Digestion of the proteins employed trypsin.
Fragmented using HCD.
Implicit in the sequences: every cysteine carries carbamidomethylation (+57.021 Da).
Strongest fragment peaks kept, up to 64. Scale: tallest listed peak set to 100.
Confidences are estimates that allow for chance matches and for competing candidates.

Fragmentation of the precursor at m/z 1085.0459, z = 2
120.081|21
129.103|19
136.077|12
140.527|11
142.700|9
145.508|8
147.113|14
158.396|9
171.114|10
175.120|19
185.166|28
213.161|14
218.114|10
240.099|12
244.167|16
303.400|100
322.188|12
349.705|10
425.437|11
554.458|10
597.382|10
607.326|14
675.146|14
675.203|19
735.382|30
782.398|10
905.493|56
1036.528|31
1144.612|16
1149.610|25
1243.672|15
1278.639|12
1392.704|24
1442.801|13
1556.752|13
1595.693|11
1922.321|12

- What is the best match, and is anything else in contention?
  IVEQGSYNELMGIQEGVFR
Estimated probability: 0.99
Other contenders: -

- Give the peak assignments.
  120.081 F immonium, 136.077 Y immonium, 171.114 internal-GI, 175.120 y1, 185.166 a2, 213.161 b2, 322.188 y2, 607.326 y5, 735.382 y6, 905.493 y8, 1036.528 y9, 1149.610 y10, 1392.704 y12

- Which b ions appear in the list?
  b2.

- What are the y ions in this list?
  y1, y2, y5, y6, y8, y9, y10 and y12.

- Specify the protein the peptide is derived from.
  LD18126p (EG:171D11.2, Q8SWW9), residues 662 to 680.